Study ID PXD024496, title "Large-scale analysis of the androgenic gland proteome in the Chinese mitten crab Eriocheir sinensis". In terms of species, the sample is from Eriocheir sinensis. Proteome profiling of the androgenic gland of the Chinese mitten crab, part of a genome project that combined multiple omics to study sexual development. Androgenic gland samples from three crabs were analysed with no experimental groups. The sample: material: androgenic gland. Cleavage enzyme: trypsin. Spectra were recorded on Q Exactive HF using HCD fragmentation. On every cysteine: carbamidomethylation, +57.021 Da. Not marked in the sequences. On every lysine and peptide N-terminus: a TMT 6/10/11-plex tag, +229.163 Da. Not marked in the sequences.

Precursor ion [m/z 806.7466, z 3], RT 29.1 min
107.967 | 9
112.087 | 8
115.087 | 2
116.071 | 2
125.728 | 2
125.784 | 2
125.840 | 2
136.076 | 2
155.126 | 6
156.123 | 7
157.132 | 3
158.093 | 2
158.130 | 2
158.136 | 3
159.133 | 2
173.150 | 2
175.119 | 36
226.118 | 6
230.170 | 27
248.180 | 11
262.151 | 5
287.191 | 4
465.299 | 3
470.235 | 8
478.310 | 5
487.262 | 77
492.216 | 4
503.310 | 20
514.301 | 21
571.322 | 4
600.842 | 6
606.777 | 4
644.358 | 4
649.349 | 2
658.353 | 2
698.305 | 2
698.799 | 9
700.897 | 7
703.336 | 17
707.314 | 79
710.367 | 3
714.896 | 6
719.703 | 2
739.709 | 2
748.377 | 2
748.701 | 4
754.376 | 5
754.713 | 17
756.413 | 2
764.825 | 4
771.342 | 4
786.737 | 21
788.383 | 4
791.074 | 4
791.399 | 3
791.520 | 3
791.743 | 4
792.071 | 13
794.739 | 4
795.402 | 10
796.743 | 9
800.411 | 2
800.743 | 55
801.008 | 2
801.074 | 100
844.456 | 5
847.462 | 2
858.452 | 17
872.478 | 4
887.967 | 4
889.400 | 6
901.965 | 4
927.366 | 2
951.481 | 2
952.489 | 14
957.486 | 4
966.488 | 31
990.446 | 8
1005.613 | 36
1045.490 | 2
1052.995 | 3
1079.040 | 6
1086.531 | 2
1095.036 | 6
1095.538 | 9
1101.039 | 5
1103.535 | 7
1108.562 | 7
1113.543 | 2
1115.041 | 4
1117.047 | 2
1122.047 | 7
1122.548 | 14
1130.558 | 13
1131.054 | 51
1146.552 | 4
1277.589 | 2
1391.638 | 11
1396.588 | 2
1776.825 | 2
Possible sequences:
  GFKVDNSSLTGESEPQSR, carrying a sodium ion in place of a proton (+21.982 Da) at an undetermined site (confidence 90%)
Precursor neutral mass: 2417.218 Da
Matched peaks:
  175.12 y1
  262.15 y2
  487.26 y4
  703.34 y6
  889.40 y8
  990.45 y9
  1103.54 y10
  1277.59 y12
  1391.64 y13
  764.83 y14++
  287.19 b1
  791.52 b3
  514.30 b5++
  571.32 b6++
  658.35 b8++
  714.90 b9++
  858.45 b12++
  901.97 b13++
  966.49 b14++
  1079.04 b16++
  158.09 y1-NH3
  470.24 y4-NH3
  649.35 b8-H2O++
  756.41 b10-H2O++
  957.49 b14-H2O++
  800.74 parent-H2O+++
  801.07 parent-NH3+++
  226.12 int PQ
  112.09 immonium R-NH3
  230.17 whole tag